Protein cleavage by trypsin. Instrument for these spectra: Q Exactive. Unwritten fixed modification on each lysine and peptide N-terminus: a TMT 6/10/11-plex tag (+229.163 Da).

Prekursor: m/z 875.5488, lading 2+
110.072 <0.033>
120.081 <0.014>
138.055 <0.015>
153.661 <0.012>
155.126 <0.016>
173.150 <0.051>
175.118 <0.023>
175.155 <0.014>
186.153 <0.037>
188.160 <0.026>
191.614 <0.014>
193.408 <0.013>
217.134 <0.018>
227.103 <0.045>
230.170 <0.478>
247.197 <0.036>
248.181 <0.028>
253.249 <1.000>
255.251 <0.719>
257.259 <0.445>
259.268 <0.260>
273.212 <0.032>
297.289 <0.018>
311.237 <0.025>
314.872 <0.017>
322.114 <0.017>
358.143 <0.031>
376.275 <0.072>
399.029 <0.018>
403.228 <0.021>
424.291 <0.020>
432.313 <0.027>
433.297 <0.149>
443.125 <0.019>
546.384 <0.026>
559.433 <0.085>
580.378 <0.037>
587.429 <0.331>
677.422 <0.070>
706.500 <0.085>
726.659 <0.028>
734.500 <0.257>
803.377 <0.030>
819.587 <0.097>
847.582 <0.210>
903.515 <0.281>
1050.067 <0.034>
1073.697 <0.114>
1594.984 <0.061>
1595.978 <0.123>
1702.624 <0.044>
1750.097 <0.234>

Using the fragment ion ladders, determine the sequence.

Precursor (2+) at m/z 875.5488: neutral mass 1749.083 Da.

Reading from the C-terminal end, the y series starts at water plus a proton (19.018):
y1 376.275: +357.257 = K(+229.16)
y2 433.297: +57.022 = G
y3 546.384: +113.087 = L/I
y4 677.422: +131.038 = M
y6 903.515: +226.093 = a gap that could be E + P
Subtracting the last y ion from MH+: 846.58 = a gap of unknown composition

In the b series, reading runs from the N-terminus and begins at a proton (1.007):
b1 587.429: +586.422 = K(+229.16) with the terminal +229.16
b2 734.500: +147.071 = F
b3 847.582: +113.082 = L/I

Reading, N- to C-terminus: KFL[226.093 Da]MLGK (unresolved stretches are given as masses). Leu and Ile weigh the same, so both are written L.

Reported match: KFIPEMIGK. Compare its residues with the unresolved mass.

226.093 Da is PE, whose residues add up to 226.095.
The peptide's calculated mass is 1749.083 Da.

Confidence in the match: 0.99
Assigned peaks: imm(F) = 120.081, tag ion = 230.170, internal PEM = 358.143, y1 = 376.275, y2 = 433.297, y3 = 546.384, a1 = 559.433, b1 = 587.429, y4 = 677.422, a2 = 706.500, b2 = 734.500, a3 = 819.587, b3 = 847.582, y6 = 903.515, b5 = 1073.697, parent = 1750.097